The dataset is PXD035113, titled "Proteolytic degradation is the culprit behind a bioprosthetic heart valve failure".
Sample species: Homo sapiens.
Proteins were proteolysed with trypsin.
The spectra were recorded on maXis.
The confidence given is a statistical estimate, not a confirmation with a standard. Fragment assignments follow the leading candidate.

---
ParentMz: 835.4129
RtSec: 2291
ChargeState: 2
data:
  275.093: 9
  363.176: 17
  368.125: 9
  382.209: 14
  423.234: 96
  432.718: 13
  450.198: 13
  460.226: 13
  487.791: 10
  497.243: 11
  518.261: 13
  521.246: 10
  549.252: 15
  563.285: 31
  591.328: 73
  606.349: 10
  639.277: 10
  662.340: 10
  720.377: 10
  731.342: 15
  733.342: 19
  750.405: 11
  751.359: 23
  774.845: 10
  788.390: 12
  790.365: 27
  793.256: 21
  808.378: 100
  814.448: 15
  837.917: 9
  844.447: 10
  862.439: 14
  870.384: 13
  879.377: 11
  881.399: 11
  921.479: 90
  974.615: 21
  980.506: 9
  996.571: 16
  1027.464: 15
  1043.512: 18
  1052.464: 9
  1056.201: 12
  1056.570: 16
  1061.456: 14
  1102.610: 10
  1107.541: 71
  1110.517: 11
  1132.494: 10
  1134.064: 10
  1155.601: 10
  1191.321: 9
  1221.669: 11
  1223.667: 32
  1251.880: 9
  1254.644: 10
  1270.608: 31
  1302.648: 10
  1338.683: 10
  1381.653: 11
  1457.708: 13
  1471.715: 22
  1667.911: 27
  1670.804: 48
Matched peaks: {"423.23": "y(4)", "591.33": "y(6)", "751.36": "y(7)", "808.38": "y(8)", "1107.54": "y(10)", "1270.61": "y(11)", "563.29": "b(5)", "862.44": "b(7)", "1381.65": "y(12)-NH3", "382.21": "b(4)-H2O", "844.45": "b(7)-H2O", "363.18": "int. APGH"}
Candidate: SIAQYWLGC[Carbamidomethyl]PAPGHL
Reliability: 99%
Formula: C77H112N20O20S
Error: +1.8 ppm
Matched intensity: 38%
Bonds covered: 6 of 14
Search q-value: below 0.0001